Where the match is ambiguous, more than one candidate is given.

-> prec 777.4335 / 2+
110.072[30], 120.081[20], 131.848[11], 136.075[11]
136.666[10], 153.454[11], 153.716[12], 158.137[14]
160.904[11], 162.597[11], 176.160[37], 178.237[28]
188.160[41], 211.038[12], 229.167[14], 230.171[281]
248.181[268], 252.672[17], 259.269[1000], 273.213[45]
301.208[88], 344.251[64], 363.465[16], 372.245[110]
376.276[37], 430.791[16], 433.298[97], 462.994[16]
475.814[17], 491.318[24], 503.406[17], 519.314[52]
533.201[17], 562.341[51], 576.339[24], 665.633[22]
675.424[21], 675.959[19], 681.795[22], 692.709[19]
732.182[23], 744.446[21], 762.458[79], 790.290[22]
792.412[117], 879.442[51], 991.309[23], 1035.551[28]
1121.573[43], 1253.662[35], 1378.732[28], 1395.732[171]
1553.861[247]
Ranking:
1. [TMT6plex]-AAFGTDSLEGK[TMT6plex] (almost certain, 99%)
Modifications: a TMT 6/10/11-plex tag on the N-terminus and a TMT 6/10/11-plex tag on K11 | Elemental formula: C63[13C]8H114N14[15N]2O22 | Matched intensity: 44% | Bond coverage: 9 of 10 | Protein: Leucine dehydrogenase (yqiT, P54531) | Position in protein: 164-174 | Taxon: Bacillus subtilis | Residues the ladder does not order: T5-D6
Fragment annotation:
376.276 y1
433.298 y2
562.341 y3
675.424 y4
762.458 y5
1035.551 y8
1253.662 y10
301.208 b1
372.245 b2
519.314 b3
576.339 b4
792.412 b6
879.442 b7
1121.573 b9
744.446 y5-H2O
273.213 a1
344.251 a2
491.318 a3
1553.861 prec
120.081 F immonium
230.171 intact tag

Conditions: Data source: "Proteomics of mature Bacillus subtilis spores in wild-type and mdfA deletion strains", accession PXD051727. Organism: Bacillus subtilis PY79. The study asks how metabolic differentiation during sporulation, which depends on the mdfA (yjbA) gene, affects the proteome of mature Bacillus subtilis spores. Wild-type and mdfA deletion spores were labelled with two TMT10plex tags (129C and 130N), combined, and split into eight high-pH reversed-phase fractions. Experimental condition: strain: PY79; material: mature spores; extract: high pH reversed-phase peptide fraction; fraction: 8. Protein digestion was performed with trypsin. MS/MS acquired on Orbitrap Fusion.